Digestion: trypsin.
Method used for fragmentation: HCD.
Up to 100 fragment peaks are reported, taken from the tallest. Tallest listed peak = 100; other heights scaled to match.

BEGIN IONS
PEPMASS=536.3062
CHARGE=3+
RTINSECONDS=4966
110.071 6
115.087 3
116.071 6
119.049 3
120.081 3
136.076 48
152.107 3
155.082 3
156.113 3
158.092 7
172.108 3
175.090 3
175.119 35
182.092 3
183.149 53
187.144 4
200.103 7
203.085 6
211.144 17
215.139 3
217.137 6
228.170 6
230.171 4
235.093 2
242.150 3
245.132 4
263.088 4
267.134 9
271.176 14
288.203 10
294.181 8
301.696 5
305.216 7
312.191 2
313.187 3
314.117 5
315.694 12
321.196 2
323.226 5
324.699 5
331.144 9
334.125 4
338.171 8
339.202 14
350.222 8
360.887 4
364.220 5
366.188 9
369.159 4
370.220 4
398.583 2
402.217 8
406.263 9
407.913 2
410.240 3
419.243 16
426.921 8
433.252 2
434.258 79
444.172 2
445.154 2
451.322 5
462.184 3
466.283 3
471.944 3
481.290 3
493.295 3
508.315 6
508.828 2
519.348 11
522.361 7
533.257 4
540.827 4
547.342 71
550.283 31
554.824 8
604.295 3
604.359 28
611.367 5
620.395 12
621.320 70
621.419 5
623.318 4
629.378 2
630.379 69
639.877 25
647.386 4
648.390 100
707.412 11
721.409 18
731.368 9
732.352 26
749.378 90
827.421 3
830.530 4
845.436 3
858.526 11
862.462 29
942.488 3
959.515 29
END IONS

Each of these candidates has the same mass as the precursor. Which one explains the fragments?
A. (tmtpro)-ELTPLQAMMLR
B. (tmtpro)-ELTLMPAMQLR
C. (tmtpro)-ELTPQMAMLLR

A, i.e. (tmtpro)-ELTPLQAMMLR. Tally of matched b and y ions: 12 for A, 6 for B and 7 for C.

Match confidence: almost certain, 99%
Fragment ions: y1 175.119 | y2 288.203 | y3 419.243 | y4 550.283 | y5 621.320 | y6 749.378 | y7 862.462 | y8 959.515 | b1 434.258 | b2 547.342 | b3 648.390 | b5 858.526 | y1-NH3 158.092 | y2-NH3 271.176 | y3-NH3 402.217 | y4-NH3 533.257 | y4-NH3 2+ 267.134 | y5-NH3 604.295 | y6-NH3 732.352 | y7-NH3 845.436 | y8-NH3 942.488 | b3-H2O 630.379 | a1 406.263 | a2 519.348 | a3 620.395 | a5 830.530 | internal QA-CO 172.108 | internal AM-CO 175.090 | internal PL-CO 183.149 | internal LT-CO 187.144 | internal QA 200.103 | internal AM 203.085 | internal PL 211.144 | internal LT 215.139 | internal ML-CO 217.137 | internal MM-CO 235.093 | internal LQ 242.150 | internal ML 245.132 | internal MM 263.088 | internal LTP-H2O 294.181 | internal LTP 312.191 | internal LQA 313.187 | internal QAM 331.144 | internal AMM 334.125 | internal PLQ 339.202 | internal PLQA 410.240 | internal QAMM 462.184 | whole tag 305.216